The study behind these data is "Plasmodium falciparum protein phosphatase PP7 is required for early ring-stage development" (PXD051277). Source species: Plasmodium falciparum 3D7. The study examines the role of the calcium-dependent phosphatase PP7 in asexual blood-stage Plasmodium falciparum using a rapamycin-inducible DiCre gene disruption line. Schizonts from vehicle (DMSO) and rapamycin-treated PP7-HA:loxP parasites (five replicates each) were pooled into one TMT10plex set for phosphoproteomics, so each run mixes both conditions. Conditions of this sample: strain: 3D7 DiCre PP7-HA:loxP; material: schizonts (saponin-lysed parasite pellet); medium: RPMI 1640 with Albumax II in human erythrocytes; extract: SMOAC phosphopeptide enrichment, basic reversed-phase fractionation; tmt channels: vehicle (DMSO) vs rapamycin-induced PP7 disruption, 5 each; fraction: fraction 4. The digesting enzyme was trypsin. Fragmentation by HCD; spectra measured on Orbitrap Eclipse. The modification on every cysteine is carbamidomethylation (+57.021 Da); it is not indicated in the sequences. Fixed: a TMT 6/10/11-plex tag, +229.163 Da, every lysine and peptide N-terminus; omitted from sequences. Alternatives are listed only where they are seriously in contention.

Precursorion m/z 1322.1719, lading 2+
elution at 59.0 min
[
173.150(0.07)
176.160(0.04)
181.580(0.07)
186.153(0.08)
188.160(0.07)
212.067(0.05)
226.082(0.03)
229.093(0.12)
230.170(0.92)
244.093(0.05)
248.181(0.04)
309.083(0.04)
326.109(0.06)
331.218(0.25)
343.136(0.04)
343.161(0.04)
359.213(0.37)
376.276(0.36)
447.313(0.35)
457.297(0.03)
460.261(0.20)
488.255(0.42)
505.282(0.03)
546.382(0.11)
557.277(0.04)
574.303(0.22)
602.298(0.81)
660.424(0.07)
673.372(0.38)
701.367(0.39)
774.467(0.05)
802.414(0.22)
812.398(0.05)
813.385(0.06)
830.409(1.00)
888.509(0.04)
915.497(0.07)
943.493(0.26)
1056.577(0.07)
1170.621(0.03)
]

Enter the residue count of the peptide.
It has 19 residues.

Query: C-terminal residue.
Lysine [K].

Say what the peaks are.
376.276 = y1, 447.313 = y2, 546.382 = y3, 660.424 = y4, 774.467 = y5, 888.509 = y6, 359.213 = b1, 488.255 = b2, 602.298 = b3, 701.367 = b4, 830.409 = b5, 943.493 = b6, 1056.577 = b7, 1170.621 = b8, 812.398 = b5-H2O, 813.385 = b5-NH3, 331.218 = a1, 460.261 = a2, 574.303 = a3, 673.372 = a4, 802.414 = a5, 915.497 = a6, 226.082 = int EN-H2O, 229.093 = int NN, 244.093 = int EN, 343.136 = int NNN, 343.161 = int ENV, 230.170 = intact tag

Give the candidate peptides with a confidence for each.
EENVEIINNNNNENNNVAK
Confidence: 99%

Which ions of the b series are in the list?
b1, b2, b3, b4, b5, b6, b7 and b8.

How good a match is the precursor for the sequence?
Referenced to the computed m/z of 1322.1724, the error is -0.4 ppm.

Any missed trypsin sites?
None were missed.

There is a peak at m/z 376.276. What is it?
m/z 376.276: y1, the last residue (K), charge 1+.